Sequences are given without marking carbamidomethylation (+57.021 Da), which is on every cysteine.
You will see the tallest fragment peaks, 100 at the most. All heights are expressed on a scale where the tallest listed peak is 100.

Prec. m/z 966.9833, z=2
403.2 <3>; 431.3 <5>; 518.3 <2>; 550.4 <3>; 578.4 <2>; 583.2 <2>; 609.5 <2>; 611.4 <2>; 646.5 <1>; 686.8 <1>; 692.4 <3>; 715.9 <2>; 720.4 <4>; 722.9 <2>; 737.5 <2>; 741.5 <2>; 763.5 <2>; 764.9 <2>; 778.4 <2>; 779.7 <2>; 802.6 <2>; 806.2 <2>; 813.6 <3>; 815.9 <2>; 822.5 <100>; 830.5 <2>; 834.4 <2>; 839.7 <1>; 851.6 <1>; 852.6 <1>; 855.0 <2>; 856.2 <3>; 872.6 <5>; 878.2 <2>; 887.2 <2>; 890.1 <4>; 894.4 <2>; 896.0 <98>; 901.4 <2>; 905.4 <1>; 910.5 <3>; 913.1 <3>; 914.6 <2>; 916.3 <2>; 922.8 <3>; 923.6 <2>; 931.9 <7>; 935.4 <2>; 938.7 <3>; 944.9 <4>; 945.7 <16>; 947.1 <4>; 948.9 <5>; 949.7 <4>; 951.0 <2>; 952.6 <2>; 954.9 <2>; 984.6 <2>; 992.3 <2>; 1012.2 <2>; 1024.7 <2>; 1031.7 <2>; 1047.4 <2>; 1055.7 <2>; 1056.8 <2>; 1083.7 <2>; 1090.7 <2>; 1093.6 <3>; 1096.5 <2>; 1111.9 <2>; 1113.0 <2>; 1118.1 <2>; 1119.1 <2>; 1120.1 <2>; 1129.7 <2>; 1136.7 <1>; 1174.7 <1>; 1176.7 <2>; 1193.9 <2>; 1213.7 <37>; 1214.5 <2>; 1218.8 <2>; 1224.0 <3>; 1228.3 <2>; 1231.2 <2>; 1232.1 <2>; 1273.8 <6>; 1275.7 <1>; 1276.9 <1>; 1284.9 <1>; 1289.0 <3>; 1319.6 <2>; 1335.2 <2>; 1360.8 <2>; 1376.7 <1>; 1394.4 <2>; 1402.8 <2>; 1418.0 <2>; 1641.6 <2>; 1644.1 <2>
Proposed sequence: [Carbamyl]-VFPEGFPDELLQELEK (prob. 90%)
PTMs: carbamylation on the N-terminus; Chemical formula: C89H133N19O29; Explained intensity: 54%; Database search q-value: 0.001; From protein: Phosphopentomutase (drm, P46353); Protein positions: 105-120; Taxon: Bacillus subtilis; Observed mass: 1931.952 Da; Stretches of unproven order: P3-G5, P7-E9, L10-Q12, E13-K16
Marked peaks:
* 518.3 = y4
* 692.4 = a6
* 720.4 = b6
* 822.5 = y14^2
* 872.6 = y7
* 896.0 = y15^2
* 1213.7 = y10
* 1214.5 = y10 M+1
* 1360.8 = y11

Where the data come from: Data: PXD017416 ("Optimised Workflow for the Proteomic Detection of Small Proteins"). The biological material was derived from Bacillus subtilis subsp. subtilis str. 168. Conditions of this sample: strain: 168 trp+; material: cells; extract: Lys-C digest; method: LTQ Orbitrap Elite, CID. Precursor fragmentation: CID. MS2 resolution: low (0.5 m/z tolerance).